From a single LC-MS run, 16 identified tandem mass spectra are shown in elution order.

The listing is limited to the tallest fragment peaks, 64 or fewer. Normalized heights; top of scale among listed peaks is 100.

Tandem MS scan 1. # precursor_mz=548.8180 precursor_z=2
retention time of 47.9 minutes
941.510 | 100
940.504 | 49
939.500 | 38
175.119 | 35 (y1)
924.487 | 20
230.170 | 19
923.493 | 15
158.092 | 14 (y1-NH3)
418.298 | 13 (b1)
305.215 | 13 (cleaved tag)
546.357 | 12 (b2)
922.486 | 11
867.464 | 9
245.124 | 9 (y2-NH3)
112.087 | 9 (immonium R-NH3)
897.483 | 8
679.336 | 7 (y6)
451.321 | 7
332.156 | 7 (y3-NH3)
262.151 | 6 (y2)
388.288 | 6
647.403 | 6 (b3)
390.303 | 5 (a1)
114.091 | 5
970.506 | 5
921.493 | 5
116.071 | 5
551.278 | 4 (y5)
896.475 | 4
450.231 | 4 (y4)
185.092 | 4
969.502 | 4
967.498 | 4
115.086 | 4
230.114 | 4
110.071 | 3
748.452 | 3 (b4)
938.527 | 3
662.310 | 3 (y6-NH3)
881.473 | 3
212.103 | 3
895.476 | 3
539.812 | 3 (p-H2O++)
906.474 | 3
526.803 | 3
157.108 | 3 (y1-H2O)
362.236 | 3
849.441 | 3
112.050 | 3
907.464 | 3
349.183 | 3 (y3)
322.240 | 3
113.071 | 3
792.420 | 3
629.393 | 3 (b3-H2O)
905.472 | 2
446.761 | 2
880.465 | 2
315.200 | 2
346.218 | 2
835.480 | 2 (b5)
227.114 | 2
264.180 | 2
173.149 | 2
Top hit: (tmtpro)-LQTTSSR, probability 0.99
Calculated monoisotopic mass: 1095.6209 Da
Mass error: +0.5 ppm
Backbone bonds with an ion: 6 of 6
Source protein: GRAM domain-containing protein 4 (GRAMD4, Q6IC98)
Location: 414-420
Organism: Homo sapiens

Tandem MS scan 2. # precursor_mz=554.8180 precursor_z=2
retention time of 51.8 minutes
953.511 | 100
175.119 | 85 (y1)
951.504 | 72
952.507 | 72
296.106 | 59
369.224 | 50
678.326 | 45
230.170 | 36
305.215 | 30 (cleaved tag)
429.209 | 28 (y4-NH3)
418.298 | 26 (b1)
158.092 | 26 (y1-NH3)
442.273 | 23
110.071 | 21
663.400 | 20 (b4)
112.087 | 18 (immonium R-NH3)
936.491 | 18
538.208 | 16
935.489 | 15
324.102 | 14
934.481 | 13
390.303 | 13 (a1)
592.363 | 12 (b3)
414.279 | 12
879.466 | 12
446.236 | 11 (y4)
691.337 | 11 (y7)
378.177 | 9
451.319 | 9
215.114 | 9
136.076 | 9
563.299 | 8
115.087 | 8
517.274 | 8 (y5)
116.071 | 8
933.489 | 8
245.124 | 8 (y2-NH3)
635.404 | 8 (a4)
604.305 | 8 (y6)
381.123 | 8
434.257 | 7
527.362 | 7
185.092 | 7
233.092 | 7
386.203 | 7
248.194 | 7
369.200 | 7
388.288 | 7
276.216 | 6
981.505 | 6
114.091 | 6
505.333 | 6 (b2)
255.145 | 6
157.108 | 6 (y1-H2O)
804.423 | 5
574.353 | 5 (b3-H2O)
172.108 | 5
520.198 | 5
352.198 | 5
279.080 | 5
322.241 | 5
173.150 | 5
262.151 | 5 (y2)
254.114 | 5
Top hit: (tmtpro)-LSSAPSSR, probability 0.99
Calculated monoisotopic mass: 1107.6209 Da
Mass error: +0.5 ppm
Backbone bonds with an ion: 6 of 7
Source protein: Zinc finger matrin-type protein 5 (ZMAT5, Q9UDW3)
Location: 121-128
Organism: Homo sapiens

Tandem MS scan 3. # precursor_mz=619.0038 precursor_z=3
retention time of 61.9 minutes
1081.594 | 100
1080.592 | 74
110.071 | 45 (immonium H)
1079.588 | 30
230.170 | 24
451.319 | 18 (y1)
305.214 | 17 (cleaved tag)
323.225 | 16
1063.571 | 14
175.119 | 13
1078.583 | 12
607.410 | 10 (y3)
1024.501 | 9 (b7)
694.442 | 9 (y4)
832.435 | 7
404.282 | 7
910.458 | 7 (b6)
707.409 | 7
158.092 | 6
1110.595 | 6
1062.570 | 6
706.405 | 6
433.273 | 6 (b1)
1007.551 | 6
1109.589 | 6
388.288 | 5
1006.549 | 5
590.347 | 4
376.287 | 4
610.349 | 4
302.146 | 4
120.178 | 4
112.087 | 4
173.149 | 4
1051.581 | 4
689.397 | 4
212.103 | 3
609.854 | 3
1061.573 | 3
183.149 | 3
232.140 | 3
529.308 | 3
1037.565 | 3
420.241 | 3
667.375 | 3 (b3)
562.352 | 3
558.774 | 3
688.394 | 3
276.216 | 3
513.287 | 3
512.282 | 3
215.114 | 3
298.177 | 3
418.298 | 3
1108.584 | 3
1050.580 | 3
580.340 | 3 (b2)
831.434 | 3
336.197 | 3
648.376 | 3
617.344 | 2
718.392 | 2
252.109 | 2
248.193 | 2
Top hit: (tmtpro)-QFSAGDNHSGVK(tmtpro), probability 0.99
Calculated monoisotopic mass: 1853.9881 Da
Mass error: +0.8 ppm
Backbone bonds with an ion: 8 of 11
Source protein: Sushi domain-containing protein 5 (SUSD5, O60279)
Location: 317-328
Organism: Homo sapiens

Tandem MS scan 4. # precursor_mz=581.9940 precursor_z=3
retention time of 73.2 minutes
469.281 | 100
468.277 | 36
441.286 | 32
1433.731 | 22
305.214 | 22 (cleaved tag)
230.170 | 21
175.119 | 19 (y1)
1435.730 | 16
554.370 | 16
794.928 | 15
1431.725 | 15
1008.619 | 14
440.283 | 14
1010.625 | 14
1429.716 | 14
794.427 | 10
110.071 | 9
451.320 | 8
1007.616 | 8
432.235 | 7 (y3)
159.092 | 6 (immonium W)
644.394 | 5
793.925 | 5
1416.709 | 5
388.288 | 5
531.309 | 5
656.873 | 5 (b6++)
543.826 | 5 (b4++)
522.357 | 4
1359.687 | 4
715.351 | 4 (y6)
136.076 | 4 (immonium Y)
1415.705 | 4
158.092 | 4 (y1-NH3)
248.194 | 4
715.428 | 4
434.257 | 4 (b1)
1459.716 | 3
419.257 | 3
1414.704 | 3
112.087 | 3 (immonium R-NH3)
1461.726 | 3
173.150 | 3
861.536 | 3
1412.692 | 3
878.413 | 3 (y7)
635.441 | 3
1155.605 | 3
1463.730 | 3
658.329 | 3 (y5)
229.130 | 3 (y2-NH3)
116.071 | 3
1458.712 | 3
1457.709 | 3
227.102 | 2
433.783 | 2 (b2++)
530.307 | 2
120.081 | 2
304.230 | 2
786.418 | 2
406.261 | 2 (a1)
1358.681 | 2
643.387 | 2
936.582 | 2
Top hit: (tmtpro)-EK(tmtpro)YGPEWAR, probability 0.90
Calculated monoisotopic mass: 1742.9601 Da
Mass error: +0.0 ppm
Backbone bonds with an ion: 6 of 8
Source protein: Uncharacterized protein C1orf198 (C1orf198, Q9H425)
Location: 52-60
Organism: Homo sapiens

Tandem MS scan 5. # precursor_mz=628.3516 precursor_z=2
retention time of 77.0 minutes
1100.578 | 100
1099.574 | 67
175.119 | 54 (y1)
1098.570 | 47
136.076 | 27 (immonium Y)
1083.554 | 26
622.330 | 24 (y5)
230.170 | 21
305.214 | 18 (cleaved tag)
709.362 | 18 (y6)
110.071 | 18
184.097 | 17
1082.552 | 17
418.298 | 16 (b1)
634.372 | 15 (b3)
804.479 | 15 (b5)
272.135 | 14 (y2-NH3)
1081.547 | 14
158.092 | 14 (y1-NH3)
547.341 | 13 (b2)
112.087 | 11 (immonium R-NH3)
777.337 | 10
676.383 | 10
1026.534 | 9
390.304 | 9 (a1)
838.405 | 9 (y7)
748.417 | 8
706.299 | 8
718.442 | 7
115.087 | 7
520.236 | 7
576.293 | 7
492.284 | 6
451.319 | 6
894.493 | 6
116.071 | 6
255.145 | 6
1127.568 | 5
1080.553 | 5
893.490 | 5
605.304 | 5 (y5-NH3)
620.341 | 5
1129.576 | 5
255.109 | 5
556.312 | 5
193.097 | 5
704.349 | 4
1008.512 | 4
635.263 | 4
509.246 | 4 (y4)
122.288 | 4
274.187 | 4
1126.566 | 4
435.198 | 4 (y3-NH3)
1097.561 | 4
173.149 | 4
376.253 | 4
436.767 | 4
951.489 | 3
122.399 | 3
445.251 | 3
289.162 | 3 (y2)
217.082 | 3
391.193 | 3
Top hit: (tmtpro)-IESLGYNR, probability 0.99
Calculated monoisotopic mass: 1254.6893 Da
Mass error: -0.5 ppm
Backbone bonds with an ion: 7 of 7
Source protein: UDP-N-acetylglucosamine transferase subunit ALG13 (ALG13, Q9NP73)
Location: 29-36
Organism: Homo sapiens
Looks chimeric with: (tmtpro)-QTIAHQQQQLTNLQMAAQR/4 at m/z 628.84, with y4 445.251, y5 576.293, y6 704.349, b4 718.442

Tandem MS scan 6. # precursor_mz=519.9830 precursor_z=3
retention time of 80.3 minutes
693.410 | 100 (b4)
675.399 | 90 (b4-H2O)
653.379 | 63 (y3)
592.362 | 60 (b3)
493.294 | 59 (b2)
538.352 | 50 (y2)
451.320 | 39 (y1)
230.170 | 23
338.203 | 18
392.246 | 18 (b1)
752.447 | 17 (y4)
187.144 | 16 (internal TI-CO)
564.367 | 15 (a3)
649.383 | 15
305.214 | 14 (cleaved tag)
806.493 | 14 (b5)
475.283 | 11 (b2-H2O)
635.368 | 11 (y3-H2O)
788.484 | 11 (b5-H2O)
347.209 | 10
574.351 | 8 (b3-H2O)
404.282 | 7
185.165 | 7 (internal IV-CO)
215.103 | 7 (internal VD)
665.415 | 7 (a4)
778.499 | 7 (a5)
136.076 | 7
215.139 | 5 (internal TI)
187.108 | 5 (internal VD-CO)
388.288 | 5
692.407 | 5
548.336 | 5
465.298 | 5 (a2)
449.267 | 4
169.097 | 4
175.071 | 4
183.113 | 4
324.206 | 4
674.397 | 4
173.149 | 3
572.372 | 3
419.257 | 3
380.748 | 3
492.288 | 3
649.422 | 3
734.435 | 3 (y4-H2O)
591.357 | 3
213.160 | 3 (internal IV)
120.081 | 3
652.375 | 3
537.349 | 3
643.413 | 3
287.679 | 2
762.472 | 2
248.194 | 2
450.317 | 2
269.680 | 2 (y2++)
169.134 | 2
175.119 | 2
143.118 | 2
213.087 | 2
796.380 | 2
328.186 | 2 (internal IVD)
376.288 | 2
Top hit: (tmtpro)-STVTIVDSK(tmtpro), probability 0.99
Calculated monoisotopic mass: 1556.9271 Da
Mass error: +0.1 ppm
Backbone bonds with an ion: 8 of 8
Source protein: Titin (TTN, Q8WZ42)
Location: 14673-14681
Organism: Homo sapiens

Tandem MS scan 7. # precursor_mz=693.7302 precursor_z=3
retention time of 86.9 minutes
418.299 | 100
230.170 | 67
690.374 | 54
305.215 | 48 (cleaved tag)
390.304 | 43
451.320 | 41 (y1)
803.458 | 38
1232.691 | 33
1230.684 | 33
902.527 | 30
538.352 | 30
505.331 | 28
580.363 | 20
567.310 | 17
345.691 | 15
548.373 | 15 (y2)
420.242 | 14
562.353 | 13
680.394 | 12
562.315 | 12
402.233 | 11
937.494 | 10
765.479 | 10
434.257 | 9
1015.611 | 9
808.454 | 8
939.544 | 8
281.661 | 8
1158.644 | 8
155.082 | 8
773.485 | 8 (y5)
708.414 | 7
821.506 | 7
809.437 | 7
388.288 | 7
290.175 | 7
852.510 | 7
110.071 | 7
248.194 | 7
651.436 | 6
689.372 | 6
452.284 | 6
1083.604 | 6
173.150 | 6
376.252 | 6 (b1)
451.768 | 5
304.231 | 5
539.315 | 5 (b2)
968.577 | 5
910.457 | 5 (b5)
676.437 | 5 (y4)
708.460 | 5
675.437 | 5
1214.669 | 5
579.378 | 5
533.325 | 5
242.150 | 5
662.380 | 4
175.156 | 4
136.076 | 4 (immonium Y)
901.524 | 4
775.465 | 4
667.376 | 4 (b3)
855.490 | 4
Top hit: (tmtpro)-AYQDQISPVPGAPK(tmtpro), probability 0.90
Calculated monoisotopic mass: 2078.1657 Da
Mass error: +1.5 ppm
Backbone bonds with an ion: 8 of 13
Source protein: Myocardin-related transcription factor A (MRTFA, Q969V6)
Location: 379-392
Organism: Homo sapiens

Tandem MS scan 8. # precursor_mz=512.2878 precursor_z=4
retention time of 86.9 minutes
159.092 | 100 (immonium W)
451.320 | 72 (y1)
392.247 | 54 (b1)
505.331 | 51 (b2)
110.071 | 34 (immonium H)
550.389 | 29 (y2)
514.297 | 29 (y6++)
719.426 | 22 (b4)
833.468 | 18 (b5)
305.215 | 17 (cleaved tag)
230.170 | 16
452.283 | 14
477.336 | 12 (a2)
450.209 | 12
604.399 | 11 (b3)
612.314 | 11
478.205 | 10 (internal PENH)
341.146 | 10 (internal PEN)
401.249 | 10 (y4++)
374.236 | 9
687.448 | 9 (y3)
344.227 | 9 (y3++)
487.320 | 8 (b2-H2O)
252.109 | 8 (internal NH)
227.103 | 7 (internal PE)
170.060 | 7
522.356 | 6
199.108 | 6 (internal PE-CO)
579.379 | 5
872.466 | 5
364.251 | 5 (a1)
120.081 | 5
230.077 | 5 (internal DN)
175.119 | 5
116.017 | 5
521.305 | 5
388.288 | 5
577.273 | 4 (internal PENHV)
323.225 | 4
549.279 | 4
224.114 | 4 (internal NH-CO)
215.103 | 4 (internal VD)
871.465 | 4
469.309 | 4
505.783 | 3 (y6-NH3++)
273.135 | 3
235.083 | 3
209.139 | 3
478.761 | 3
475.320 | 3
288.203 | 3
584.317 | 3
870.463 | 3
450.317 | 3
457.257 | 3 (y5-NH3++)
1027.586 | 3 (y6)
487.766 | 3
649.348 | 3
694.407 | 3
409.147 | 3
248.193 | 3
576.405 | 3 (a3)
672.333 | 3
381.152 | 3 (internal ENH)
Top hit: (tmtpro)-SIVDNWPENHVK(tmtpro), probability 0.99
Calculated monoisotopic mass: 2045.1191 Da
Mass error: +1.5 ppm
Backbone bonds with an ion: 10 of 11
Source protein: NAD-dependent malic enzyme, mitochondrial (ME2, P23368)
Location: 145-156
Organism: Homo sapiens

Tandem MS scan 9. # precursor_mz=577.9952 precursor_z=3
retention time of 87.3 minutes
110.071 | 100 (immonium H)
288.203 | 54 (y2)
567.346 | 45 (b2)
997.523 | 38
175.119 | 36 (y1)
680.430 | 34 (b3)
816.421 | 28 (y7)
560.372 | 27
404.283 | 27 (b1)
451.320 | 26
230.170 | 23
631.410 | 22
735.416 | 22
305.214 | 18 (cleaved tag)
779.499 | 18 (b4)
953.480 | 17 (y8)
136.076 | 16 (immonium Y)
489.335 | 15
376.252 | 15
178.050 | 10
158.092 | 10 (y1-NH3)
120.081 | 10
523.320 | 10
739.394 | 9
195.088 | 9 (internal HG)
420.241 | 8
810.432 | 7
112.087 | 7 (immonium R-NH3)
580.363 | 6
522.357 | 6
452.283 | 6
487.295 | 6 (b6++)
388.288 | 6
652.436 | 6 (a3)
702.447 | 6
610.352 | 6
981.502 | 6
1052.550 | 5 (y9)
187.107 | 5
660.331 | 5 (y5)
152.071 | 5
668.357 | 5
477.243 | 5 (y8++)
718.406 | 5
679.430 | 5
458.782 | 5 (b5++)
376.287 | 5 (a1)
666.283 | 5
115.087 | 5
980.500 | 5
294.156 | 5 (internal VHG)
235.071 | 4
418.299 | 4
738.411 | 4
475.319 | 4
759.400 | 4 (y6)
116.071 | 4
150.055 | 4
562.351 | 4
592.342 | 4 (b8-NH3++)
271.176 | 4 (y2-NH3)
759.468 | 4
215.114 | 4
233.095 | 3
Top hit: (tmtpro)-VYIVHGVQEDLR, probability 0.99
Calculated monoisotopic mass: 1730.9640 Da
Mass error: -0.1 ppm
Backbone bonds with an ion: 9 of 11
Source protein: Exosome complex component RRP42 (EXOSC7, Q15024)
Location: 12-23
Organism: Homo sapiens

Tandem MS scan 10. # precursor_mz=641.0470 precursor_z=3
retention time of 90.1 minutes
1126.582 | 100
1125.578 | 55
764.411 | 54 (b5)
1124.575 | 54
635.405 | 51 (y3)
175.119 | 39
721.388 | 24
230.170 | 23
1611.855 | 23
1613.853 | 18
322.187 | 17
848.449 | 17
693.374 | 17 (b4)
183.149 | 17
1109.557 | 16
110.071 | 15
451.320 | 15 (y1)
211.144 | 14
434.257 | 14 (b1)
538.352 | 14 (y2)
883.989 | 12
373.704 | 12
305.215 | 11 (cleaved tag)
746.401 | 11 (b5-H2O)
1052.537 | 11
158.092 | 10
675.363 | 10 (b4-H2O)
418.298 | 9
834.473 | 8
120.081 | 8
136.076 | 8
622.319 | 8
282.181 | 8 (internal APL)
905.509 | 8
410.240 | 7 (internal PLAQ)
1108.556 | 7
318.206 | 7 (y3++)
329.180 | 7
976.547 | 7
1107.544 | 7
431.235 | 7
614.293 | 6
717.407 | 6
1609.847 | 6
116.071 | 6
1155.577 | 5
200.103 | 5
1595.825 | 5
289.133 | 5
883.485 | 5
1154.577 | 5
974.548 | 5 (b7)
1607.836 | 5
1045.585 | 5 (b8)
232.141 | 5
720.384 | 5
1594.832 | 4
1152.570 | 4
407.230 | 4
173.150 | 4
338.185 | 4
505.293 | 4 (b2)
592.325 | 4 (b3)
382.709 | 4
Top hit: (tmtpro)-EASTAPLAQIPSK(tmtpro), probability 0.99
Calculated monoisotopic mass: 1920.1177 Da
Mass error: +0.8 ppm
Backbone bonds with an ion: 10 of 12
Source protein: Long-chain fatty acid transport protein 1 (SLC27A1, Q6PCB7)
Location: 226-238
Organism: Homo sapiens
Looks chimeric with: (tmtpro)-EMGVIAAMR/2 at m/z 641.35, with y1 175.119, b3 622.319, y7 717.407, b4 721.388, b5 834.473, y8 848.449, b6 905.509, b7 976.547

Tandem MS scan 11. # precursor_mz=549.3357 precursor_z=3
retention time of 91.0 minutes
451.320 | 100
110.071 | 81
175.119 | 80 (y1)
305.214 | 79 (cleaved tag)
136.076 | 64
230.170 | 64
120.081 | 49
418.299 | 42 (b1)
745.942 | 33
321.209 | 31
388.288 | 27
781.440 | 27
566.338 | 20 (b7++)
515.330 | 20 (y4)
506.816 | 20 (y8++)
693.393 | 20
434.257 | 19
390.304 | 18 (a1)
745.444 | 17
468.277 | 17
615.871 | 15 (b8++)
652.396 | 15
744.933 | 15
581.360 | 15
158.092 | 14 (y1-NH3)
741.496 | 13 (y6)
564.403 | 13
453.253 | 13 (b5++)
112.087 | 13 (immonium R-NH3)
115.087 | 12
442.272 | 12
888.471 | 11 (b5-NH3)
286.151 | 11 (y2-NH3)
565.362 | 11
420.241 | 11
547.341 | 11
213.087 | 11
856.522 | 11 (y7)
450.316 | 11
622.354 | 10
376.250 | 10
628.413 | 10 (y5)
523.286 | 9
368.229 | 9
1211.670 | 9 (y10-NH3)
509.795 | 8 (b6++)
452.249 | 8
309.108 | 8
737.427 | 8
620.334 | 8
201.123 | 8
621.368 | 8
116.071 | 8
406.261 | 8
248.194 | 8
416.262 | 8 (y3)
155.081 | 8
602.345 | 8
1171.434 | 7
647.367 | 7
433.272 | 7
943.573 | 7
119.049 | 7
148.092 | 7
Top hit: (tmtpro)-LTDRDIIVLQR, probability 0.99
Calculated monoisotopic mass: 1644.9847 Da
Mass error: +0.3 ppm
Backbone bonds with an ion: 8 of 10
Source protein: Nitric oxide synthase-interacting protein (NOSIP, Q9Y314)
Location: 268-278
Organism: Homo sapiens

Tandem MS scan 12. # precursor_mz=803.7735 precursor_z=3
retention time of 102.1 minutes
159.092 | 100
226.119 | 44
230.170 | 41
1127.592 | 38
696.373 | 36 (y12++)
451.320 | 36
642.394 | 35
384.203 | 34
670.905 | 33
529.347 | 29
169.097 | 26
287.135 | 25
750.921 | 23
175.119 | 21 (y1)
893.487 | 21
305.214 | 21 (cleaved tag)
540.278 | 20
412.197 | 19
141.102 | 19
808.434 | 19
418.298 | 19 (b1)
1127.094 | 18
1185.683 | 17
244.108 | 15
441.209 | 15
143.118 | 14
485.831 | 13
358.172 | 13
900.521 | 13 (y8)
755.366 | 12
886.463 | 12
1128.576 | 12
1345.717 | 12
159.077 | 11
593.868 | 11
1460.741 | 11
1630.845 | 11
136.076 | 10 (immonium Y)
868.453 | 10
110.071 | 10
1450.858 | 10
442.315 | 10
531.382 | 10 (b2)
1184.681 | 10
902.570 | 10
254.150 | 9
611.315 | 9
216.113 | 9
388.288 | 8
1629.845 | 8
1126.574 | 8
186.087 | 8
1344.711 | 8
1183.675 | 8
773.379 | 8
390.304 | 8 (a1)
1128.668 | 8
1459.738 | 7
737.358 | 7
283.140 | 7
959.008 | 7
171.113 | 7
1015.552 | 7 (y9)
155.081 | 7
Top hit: (tmtpro)-LLVGSEDYGRDLTGVQNLR, probability 0.90
Calculated monoisotopic mass: 2408.2984 Da
Mass error: +0.1 ppm
Backbone bonds with an ion: 6 of 18
Source protein: Spectrin alpha chain, non-erythrocytic 1 (SPTAN1, Q13813)
Location: 1785-1803
Organism: Homo sapiens

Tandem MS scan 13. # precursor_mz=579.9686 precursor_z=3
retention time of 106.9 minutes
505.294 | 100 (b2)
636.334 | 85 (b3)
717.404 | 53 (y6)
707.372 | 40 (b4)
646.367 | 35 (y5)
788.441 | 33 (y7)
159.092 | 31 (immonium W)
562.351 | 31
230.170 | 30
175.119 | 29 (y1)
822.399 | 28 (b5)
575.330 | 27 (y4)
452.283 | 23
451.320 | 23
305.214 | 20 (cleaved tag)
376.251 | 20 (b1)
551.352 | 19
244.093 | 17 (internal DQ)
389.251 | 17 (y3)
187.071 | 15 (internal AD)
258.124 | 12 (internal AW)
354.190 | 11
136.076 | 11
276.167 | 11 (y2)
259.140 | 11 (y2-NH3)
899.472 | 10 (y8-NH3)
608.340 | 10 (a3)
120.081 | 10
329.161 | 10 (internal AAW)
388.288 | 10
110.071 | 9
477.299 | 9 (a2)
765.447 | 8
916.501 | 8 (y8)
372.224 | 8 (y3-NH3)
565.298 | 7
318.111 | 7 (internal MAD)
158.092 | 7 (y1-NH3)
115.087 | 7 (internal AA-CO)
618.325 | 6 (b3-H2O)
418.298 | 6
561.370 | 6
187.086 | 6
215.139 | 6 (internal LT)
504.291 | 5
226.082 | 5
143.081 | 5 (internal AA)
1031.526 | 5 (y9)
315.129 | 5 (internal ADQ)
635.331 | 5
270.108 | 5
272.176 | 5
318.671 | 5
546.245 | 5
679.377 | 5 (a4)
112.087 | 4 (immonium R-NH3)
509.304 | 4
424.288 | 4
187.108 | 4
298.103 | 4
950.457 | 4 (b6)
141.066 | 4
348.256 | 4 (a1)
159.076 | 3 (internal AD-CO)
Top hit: (tmtpro)-AEMADQAAAWLTR, probability 0.99
Calculated monoisotopic mass: 1736.8840 Da
Mass error: -0.0 ppm
Backbone bonds with an ion: 12 of 12
Source protein: Complement C4-B (C4B, P0C0L5)
Location: 1279-1291
Organism: Homo sapiens

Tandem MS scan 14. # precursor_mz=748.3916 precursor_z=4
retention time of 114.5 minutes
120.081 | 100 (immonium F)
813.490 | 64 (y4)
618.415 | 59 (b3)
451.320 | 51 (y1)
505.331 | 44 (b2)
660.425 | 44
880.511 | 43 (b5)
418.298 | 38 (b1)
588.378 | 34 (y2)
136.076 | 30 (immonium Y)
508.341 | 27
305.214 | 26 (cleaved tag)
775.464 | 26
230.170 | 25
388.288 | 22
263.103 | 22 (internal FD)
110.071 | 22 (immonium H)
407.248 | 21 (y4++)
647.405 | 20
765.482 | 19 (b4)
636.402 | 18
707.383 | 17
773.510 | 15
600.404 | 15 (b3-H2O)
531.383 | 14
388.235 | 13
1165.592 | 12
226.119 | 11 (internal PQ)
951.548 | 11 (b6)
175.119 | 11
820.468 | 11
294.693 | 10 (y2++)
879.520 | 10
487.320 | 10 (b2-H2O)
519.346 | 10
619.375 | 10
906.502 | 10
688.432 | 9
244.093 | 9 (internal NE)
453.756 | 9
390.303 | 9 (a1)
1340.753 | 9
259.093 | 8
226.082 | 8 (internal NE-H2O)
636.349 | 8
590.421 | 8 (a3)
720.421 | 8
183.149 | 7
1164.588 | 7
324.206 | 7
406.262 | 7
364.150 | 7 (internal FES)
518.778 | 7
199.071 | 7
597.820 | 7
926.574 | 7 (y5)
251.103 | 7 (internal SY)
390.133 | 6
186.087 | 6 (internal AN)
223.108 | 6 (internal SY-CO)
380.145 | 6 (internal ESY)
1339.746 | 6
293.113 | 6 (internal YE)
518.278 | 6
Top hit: (tmtpro)-LSIFDANESGFESYEALPQHK(tmtpro), probability 0.99
Calculated monoisotopic mass: 2989.5318 Da
Mass error: +1.8 ppm
Backbone bonds with an ion: 10 of 20
Source protein: DNA (cytosine-5)-methyltransferase 1 (DNMT1, P26358)
Location: 386-406
Organism: Homo sapiens
Looks chimeric with: (tmtpro)-TLQQMEEVVGSVQGK(tmtpro)/3 at m/z 747.75, with y2 508.341, b2 519.346, y3 636.402, b3 647.405, b4 775.464, y6 879.520, b5 906.502, b7 1164.588

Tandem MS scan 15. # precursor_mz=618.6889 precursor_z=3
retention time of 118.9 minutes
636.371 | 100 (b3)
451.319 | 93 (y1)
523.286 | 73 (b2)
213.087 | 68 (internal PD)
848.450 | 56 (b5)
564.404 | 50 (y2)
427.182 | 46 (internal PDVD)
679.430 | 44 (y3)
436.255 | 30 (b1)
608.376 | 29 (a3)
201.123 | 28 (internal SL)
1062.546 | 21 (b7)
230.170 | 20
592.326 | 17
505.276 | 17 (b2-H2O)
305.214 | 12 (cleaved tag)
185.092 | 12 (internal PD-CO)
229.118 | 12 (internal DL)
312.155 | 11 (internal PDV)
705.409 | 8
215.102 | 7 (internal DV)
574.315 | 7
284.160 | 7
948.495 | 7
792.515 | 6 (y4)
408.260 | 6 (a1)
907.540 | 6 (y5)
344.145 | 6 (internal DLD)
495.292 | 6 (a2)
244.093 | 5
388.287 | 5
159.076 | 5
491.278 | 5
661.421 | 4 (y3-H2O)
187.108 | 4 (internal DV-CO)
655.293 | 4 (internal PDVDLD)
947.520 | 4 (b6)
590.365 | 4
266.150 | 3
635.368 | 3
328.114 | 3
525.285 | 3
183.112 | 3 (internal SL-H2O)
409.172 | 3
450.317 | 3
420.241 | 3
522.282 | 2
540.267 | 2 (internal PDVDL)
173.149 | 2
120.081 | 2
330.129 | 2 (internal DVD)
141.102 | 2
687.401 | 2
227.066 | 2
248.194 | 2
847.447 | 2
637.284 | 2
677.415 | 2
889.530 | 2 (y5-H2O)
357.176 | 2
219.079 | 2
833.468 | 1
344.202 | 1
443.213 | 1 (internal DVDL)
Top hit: (tmtpro)-MSLPDVDLDLK(tmtpro), probability 0.99
Calculated monoisotopic mass: 1853.0465 Da
Mass error: -0.9 ppm
Backbone bonds with an ion: 9 of 10
Source protein: Neuroblast differentiation-associated protein AHNAK (AHNAK, Q09666)
Location: 1067-1077
Organism: Homo sapiens

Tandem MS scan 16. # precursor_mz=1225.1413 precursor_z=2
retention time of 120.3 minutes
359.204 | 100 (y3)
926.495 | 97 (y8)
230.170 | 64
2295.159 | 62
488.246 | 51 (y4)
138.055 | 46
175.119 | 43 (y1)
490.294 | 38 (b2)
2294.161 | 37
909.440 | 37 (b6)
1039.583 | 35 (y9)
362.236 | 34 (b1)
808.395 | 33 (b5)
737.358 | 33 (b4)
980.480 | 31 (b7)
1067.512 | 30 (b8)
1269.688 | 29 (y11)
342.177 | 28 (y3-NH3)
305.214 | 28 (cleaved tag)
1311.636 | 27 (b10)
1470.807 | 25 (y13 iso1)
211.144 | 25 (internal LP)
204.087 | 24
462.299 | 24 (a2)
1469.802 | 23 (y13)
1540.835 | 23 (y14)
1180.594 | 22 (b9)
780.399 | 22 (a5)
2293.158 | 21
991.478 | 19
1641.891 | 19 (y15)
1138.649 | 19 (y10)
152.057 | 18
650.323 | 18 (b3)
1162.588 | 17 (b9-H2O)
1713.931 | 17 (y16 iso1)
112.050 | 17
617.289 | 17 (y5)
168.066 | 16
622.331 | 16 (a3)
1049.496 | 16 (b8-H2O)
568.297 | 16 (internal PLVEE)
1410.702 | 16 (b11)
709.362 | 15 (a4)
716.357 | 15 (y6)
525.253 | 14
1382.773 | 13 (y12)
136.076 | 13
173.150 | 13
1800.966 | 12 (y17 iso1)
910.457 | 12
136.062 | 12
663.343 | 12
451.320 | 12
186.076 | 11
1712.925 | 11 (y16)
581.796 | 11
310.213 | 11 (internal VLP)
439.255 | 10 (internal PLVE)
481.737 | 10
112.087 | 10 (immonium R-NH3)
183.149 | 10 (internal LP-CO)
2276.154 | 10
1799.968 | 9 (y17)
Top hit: (tmtpro)-GQC(cam)SATASLMVLPLVEEPSR, probability 0.99
Calculated monoisotopic mass: 2448.2677 Da
Mass error: +0.1 ppm
Backbone bonds with an ion: 17 of 19
Source protein: Titin (TTN, Q8WZ42)
Location: 34140-34159
Organism: Homo sapiens

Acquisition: Sample from Homo sapiens. The proteins underwent trypsin digestion. Data were collected with HCD fragmentation on Orbitrap Exploris 480.